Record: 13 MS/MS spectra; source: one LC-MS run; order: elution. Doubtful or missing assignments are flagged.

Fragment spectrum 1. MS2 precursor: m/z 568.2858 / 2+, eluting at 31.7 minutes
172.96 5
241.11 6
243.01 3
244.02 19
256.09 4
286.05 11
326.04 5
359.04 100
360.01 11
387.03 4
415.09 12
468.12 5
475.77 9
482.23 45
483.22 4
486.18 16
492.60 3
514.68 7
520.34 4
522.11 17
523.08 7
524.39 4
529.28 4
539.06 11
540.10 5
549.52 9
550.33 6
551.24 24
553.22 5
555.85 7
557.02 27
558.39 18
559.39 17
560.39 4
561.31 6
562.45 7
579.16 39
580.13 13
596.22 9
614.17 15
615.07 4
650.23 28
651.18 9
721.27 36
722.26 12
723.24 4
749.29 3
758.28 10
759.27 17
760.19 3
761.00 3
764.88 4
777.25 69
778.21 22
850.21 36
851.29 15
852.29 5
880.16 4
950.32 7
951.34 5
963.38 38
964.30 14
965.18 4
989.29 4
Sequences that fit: {"TAIQ(deam)AAGYPDK": 0.99}
Mods: deamidation on Q4
Elemental formula: C50H78N12O18
Bonds covered: 8 of 10
Fragment annotation:
- y_3, 359.04
- y_4, 522.11
- y_5, 579.16
- y_6, 650.23
- y_7, 721.27
- y_8, 850.21
- y_9, 963.38
- y_9 2+, 482.23
- b_2, 172.96
- b_3, 286.05
- b_4, 415.09
- b_5, 486.18
- b_7, 614.17
- b_8, 777.25
- b_10, 989.29
- y_2-H2O, 244.02
- b_5-H2O, 468.12
- b_7-H2O, 596.22
- b_8-H2O, 759.27
- a_4, 387.03
- a_8, 749.29
- y_3 iso1, 360.01
- y_4 iso1, 523.08
- y_5 iso1, 580.13
- b_7 iso1, 615.07
- y_6 iso1, 651.18
- y_7 iso1, 722.26
- b_8 iso1, 778.21
- y_8 iso1, 851.29
- y_9 iso1, 964.30

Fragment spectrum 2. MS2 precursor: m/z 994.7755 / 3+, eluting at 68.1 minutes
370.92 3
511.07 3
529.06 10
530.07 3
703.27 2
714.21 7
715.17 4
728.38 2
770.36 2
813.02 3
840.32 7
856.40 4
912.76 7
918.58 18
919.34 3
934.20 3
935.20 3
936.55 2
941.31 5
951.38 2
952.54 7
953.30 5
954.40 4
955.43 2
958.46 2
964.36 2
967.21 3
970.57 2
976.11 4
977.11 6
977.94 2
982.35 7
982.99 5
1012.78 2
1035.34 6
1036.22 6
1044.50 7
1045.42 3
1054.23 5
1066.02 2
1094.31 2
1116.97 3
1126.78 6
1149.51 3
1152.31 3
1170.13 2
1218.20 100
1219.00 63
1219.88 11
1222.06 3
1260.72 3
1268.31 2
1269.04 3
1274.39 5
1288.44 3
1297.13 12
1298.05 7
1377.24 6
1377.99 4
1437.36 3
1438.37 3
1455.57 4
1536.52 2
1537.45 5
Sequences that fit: {"EVC(cam)GTPSYLAPEIIQC(cam)SMDDGHPGYGK isolated at M+1": 0.85, "another sequence or form": 0.15}
Mods: carbamidomethylation on C3 and carbamidomethylation on C16
Elemental formula: C127H193N33O44S3
Bonds covered: 5 of 26
Fragment annotation:
- y_17 2+, 952.54
- y_19 2+, 1044.50
- y_22 2+, 1218.20
- y_24 2+, 1297.13
- y_25 2+, 1377.24
- y_25 3+, 918.58
- b_5-H2O, 529.06
- b_5-H2O iso1, 530.07

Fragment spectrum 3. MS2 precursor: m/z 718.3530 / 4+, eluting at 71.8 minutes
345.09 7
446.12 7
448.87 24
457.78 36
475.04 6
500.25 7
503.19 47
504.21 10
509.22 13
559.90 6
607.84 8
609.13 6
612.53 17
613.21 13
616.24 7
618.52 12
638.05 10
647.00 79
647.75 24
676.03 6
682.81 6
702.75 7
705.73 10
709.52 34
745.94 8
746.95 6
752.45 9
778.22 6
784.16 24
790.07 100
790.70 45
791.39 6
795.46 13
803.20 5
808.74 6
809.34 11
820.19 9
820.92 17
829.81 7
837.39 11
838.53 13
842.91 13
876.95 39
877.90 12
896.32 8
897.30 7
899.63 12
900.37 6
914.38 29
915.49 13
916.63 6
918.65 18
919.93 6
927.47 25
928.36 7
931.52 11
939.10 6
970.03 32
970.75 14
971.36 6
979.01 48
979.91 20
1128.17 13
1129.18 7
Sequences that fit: {"AGHPFMWNEHLGYVLTCPSNLGTGLR": 0.90}
Mods: none
Elemental formula: C129H192N36O35S2
Bonds covered: 8 of 25
Fragment annotation:
- y_4, 446.12
- y_5, 503.19
- y_9, 914.38
- y_9 2+, 457.78
- y_10 2+, 509.22
- y_11 2+, 559.90
- b_15 2+, 876.95
- b_16 2+, 927.47
- b_17 2+, 979.01
- b_20 2+, 1128.17
- b_20 3+, 752.45
- b_21 3+, 790.07
- b_23 3+, 842.91
- b_25 3+, 899.63
- b_16-H2O 2+, 918.65
- b_17-H2O 2+, 970.03
- b_7-H2O or b_22 3+, 809.34
- y_5 iso1, 504.21
- y_9 iso1, 915.49

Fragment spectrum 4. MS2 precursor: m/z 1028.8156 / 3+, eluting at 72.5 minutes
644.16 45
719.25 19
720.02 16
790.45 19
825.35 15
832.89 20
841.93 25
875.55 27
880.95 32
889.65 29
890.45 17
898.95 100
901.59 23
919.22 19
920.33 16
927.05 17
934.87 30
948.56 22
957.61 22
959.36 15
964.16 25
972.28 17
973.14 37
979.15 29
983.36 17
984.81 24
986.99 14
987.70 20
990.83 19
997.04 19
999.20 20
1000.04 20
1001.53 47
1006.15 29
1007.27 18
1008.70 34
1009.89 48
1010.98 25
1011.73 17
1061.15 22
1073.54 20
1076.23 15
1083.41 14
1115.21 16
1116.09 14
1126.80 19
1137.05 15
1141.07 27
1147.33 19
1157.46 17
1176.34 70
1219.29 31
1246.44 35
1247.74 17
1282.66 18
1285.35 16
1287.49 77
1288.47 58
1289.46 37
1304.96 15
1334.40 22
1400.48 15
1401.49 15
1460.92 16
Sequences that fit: {"THTTC(cam)PDC(cam)PSPIDLSNPSALEAATESLAK isolated at M+1": 0.85, "another sequence or form": 0.15}
Mods: carbamidomethylation on C5 and carbamidomethylation on C8
Elemental formula: C128H207N35O49S2
Bonds covered: 7 of 28
Fragment annotation:
- y_7, 719.25
- y_8, 790.45
- y_13, 1287.49
- y_19 2+, 964.16
- b_8, 973.14
- b_10, 1157.46
- b_15 2+, 841.93
- b_16 2+, 898.95
- b_18 2+, 990.83
- y_13 iso1, 1288.47

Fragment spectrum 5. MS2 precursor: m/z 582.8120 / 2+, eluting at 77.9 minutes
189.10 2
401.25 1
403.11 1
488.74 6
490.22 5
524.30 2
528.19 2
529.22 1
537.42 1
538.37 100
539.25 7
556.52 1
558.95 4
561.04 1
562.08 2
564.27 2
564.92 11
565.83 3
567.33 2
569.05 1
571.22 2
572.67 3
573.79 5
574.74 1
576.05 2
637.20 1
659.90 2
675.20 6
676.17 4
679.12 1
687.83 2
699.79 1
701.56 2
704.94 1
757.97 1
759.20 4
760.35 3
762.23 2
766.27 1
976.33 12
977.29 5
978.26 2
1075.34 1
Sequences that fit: {"IGVEEFSTLVA": 0.90}
Mods: none
Elemental formula: C53H85N11O18
Bonds covered: 3 of 10
Peptide ends: one end was not made by the enzyme
Fragment annotation:
- y_2, 189.10
- y_5, 490.22
- b_5, 528.19
- b_6, 675.20
- b_9, 976.33
- p-H2O 2+, 573.79
- b_6 iso1, 676.17
- b_9 iso1, 977.29

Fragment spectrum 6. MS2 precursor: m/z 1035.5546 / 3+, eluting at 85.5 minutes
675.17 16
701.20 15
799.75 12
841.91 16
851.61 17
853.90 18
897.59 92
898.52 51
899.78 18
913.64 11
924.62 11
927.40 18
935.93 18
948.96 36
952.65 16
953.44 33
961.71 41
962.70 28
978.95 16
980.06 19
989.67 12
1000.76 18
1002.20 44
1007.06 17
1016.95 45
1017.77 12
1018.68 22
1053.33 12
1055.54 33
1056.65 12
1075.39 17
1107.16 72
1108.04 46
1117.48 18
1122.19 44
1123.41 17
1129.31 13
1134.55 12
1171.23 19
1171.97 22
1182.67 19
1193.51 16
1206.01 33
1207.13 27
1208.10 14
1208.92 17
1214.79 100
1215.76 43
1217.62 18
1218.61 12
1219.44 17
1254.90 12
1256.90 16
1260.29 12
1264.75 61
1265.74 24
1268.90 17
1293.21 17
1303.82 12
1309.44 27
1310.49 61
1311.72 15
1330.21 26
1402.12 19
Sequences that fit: {"AFLLMVSQYQ(deam)QPQENEVAVLLKPISEK isolated at M+1": 0.65, "AFLLMVSQYQQPQEN(deam)EVAVLLKPISEK isolated at M+1": 0.10, "another sequence or form": 0.25}
Fragment annotation for the first candidate:
- y_8, 927.40
- y_16 2+, 897.59
- y_17 2+, 961.71
- y_20 2+, 1171.97
- y_22 2+, 1264.75
- y_23 2+, 1330.21
- b_10, 1182.67
- b_11, 1310.49

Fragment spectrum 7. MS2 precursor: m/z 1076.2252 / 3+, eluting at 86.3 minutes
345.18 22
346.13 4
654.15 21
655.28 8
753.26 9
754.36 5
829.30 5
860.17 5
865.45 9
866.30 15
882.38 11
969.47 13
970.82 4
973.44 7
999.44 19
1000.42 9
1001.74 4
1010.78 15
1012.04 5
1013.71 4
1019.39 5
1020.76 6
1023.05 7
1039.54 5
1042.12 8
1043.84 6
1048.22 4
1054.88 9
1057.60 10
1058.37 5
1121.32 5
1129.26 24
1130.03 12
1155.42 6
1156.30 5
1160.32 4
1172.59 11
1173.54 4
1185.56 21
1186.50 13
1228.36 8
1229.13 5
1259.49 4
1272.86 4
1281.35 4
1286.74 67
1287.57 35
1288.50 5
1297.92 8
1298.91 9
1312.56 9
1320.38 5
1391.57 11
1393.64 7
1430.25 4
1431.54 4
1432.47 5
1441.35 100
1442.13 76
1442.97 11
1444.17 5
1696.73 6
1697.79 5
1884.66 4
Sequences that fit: {"VLPENIYGIGEPC(cam)ETSDAVLVSEVPLVPTK isolated at M+1": 0.90}
Mods: carbamidomethylation on C13
Elemental formula: C144H233N33O48S
Bonds covered: 11 of 29
Fragment annotation:
- y_3, 345.18
- y_6, 654.15
- y_7, 753.26
- y_8, 882.38
- y_9, 969.47
- b_7, 829.30
- b_9, 999.44
- b_11, 1185.56
- b_18 2+, 973.44
- b_19 2+, 1023.05
- b_21 2+, 1129.26
- b_22 2+, 1172.59
- b_24 2+, 1286.74
- b_26 2+, 1391.57
- b_27 2+, 1441.35
- y_8-NH3, 865.45
- y_19-H2O 2+, 1012.04
- b_10-NH3, 1039.54
- y_6 iso1, 655.28
- y_7 iso1, 754.36
- b_9 iso1, 1000.42
- b_11 iso1, 1186.50

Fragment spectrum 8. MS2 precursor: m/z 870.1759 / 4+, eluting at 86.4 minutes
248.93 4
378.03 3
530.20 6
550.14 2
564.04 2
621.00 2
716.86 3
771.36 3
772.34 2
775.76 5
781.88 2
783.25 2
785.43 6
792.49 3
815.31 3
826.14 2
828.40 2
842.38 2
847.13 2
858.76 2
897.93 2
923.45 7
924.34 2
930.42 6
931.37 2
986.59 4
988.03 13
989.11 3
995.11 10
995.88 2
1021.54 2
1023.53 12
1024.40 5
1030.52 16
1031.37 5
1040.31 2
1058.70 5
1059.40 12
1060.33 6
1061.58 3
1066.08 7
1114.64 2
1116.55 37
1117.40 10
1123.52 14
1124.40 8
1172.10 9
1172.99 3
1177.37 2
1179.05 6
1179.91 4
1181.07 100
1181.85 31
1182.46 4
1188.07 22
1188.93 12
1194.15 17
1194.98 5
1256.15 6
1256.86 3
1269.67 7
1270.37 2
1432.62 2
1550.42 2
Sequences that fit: {"MFIIDKVDGDVCSLNEFSITGSTYAPEGEVLK": 0.50, "another sequence or form": 0.50}
Fragment annotation:
- y_7, 771.36
- y_8, 842.38
- y_21 2+, 1123.52
- y_29-H2O 3+, 1023.53
- y_31 3+ or b_10-H2O, 1116.55
- y_7 iso1, 772.34

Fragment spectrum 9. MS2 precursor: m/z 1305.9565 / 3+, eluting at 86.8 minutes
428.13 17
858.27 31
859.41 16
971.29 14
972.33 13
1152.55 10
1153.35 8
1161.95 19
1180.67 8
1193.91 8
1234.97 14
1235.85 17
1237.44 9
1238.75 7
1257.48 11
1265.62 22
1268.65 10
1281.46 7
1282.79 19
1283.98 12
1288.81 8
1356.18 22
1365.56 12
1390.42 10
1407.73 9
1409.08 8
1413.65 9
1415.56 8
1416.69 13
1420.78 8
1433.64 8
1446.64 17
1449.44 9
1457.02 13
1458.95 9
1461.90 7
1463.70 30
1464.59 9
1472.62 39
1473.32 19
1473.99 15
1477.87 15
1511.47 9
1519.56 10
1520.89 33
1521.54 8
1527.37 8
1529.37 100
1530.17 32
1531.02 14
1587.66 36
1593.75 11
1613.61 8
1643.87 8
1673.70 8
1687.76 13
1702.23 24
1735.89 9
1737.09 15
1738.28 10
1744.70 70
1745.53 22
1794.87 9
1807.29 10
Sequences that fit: {"GGQAQATQGYLEDEHAGAHAEEAFFNTILPAFDPALK isolated at M+1": 0.20, "GGQAQATQ(deam)GYLEDEHAGAHAEEAFFNTILPAFDPALK": 0.15, "GGQAQ(deam)ATQGYLEDEHAGAHAEEAFFNTILPAFDPALK": 0.15, "GGQ(deam)AQATQGYLEDEHAGAHAEEAFFNTILPAFDPALK": 0.15, "another sequence or form": 0.35}
Fragment annotation for the first candidate:
- y_4, 428.13
- y_8, 858.27
- y_9, 971.29
- y_13, 1446.64
- y_14, 1593.75
- y_25 2+, 1356.18
- y_26 2+, 1420.78
- y_29 2+, 1587.66
- y_31 2+, 1702.23
- y_32 2+, 1737.09
- b_23 2+, 1161.95
- b_24 2+, 1234.97
- b_26 2+, 1365.56
- b_28 2+, 1472.62
- b_29 2+, 1529.37
- b_31 2+, 1613.61
- b_33 2+, 1744.70
- y_12-H2O, 1281.46
- b_28-H2O 2+, 1463.70
- b_23-H2O 2+ or y_32-H2O 3+, 1152.55
- y_8 iso1, 859.41

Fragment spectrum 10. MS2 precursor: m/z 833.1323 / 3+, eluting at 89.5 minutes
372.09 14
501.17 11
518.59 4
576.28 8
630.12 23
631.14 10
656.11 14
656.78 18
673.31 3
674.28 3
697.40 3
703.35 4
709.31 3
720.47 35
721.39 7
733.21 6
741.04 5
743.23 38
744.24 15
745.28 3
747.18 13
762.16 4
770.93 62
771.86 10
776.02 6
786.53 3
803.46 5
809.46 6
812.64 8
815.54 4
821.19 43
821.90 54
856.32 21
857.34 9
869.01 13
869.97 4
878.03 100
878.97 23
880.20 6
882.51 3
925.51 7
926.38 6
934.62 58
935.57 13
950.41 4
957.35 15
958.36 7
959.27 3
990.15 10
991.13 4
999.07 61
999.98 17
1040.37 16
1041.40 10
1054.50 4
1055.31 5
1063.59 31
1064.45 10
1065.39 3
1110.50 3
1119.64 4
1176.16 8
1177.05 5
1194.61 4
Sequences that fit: {"EKQN(deam)EIILRAVC(cam)ALLNSGGGIIK": 0.55, "EKQ(deam)NEIILRAVC(cam)ALLNSGGGIIK": 0.20, "another sequence or form": 0.25}
The fragments leave the site open.
Fragment annotation for the first candidate:
- y_16 2+, 821.90
- y_17 2+, 878.03
- y_18 2+, 934.62
- y_19 2+, 999.07
- b_4, 501.17
- b_5, 630.12
- b_6, 743.23
- b_6 2+, 372.09
- b_7, 856.32
- b_21 2+, 1119.64
- y_19-H2O 2+, 990.15
- b_6 iso1, 744.24
- b_7 iso1, 857.34

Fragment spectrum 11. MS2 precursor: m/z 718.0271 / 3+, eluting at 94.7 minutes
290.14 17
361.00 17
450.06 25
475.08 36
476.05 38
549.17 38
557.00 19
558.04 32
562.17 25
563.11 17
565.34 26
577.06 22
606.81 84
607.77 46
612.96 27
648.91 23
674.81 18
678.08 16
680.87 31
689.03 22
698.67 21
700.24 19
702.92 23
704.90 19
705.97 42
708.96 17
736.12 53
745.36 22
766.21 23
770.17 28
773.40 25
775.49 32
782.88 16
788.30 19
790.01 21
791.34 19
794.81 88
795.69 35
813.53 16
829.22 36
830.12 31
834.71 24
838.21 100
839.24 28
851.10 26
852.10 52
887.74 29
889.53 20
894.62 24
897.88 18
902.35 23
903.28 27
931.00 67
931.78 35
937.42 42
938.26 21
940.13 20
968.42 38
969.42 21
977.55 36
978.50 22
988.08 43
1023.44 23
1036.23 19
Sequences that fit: {"VVWSMVAENLEECIVTTTK": 0.90}
Mods: none
Elemental formula: C94H154N22O31S2
Bonds covered: 7 of 18
Fragment annotation:
- y_4, 450.06
- y_5, 549.17
- y_8, 894.62
- y_9, 1023.44
- y_14 2+, 775.49
- y_17 2+, 977.55
- b_7, 773.40
- b_10 2+, 565.34
- b_15 2+, 852.10
- b_8 or b_16 2+, 902.35

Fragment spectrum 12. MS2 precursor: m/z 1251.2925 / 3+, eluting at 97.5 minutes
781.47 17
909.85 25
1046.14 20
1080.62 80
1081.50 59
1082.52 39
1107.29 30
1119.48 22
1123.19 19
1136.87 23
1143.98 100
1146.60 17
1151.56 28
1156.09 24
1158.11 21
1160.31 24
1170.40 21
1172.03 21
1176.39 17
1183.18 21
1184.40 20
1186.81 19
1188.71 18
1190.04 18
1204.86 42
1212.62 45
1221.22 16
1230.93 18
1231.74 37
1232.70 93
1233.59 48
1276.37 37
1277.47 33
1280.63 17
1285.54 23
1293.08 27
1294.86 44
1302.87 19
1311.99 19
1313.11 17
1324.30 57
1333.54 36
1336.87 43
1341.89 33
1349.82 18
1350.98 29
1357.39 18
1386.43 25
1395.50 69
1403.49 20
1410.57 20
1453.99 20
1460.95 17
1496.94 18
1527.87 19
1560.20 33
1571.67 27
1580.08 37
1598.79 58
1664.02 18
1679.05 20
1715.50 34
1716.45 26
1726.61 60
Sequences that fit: {"FC(cam)SGDLGPESILPDTQLLDPMLAEAPTTPLAQAPGK isolated at M+1": 0.80, "another sequence or form": 0.20}
Fragment annotation:
- y_8, 781.47
- y_11, 1080.62
- y_12, 1151.56
- y_13, 1280.63
- y_23 2+, 1190.04
- y_25 2+, 1294.86
- y_33 2+, 1679.05
- b_12, 1276.37
- b_21 2+, 1143.98
- y_22-H2O 2+, 1123.19
- b_15-H2O, 1571.67
- b_12 iso1, 1277.47

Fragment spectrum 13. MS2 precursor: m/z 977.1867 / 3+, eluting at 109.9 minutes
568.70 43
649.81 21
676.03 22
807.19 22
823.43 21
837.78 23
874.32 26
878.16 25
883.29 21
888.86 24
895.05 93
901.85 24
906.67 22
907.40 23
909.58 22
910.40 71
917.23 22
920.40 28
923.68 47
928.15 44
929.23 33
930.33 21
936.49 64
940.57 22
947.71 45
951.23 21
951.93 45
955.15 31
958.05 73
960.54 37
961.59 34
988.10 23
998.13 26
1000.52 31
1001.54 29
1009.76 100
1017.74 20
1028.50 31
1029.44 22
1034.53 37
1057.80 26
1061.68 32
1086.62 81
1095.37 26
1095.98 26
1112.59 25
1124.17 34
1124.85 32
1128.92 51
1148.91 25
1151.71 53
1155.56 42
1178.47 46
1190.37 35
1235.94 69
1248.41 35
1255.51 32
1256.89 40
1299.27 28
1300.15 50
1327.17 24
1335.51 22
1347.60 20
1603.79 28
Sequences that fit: {"VAGM(ox)LQNFEGNAVAAIAGGLVDAEALVALK isolated at M+1": 0.35, "VAGM(ox)LQN(deam)FEGNAVAAIAGGLVDAEALVALK": 0.10, "VAGM(ox)LQ(deam)NFEGNAVAAIAGGLVDAEALVALK": 0.05, "VAGM(ox)LQNFEGN(deam)AVAAIAGGLVDAEALVALK": 0.05, "another sequence or form": 0.45}
Fragment annotation for the first candidate:
- y_10, 1028.50
- y_13, 1255.51
- b_12, 1248.41
- b_13, 1347.60
- b_17 2+, 837.78
- b_20 2+, 951.23
- b_21 2+, 1000.52
- b_27 2+, 1300.15
- b_28 2+, 1335.51
- y_22-H2O 2+, 1017.74
- y_10 iso1, 1029.44

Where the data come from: The sample was digested using trypsin. Fragmentation was carried out by CID. Fragment m/z values are accurate only to about 0.5.